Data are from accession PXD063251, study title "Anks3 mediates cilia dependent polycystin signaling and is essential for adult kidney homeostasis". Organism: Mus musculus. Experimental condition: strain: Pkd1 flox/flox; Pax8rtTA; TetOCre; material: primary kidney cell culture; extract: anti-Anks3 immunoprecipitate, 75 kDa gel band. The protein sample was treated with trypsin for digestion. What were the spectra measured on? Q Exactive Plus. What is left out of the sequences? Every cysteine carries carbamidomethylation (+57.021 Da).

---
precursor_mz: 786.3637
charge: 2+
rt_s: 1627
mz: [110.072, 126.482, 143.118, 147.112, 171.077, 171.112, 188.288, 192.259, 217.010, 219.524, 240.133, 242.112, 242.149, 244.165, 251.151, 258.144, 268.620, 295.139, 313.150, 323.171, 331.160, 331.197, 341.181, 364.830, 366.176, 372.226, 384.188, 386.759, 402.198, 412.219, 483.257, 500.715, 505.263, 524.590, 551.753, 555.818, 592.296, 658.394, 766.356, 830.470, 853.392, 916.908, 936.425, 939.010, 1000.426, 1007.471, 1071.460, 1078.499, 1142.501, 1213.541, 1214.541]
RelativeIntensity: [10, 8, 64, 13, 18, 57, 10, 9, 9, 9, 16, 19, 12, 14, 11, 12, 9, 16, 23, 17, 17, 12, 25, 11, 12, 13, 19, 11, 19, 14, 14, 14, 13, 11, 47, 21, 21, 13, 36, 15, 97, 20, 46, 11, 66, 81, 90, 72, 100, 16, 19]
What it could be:
- AVSTAAAM[+15.9949]SSSSSSSPK (prob. 99%)
Modifications: oxidation on M8
Elemental formula: C61H106N18O28S
Theoretical neutral mass: 1570.7145 Da
Cleavages seen: 13 of 16
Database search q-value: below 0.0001
Neutral mass: 1570.713 Da
What each peak is: 147.112 [y1] | 244.165 [y2] | 331.197 [y3] | 505.263 [y5] | 592.296 [y6] | 766.356 [y8] | 853.392 [y9] | 1000.426 [y10] | 500.715 [y10(2+)] | 1071.460 [y11] | 1142.501 [y12] | 1213.541 [y13] | 171.112 [b2] | 258.144 [b3] | 936.425 [y10-CH4SO] | 1078.499 [y12-CH4SO] | 240.133 [b3-H2O] | 341.181 [b4-H2O] | 412.219 [b5-H2O] | 483.257 [b6-H2O] | 143.118 [a2] | 331.160 [int STAA] | 1214.541 [y13+i]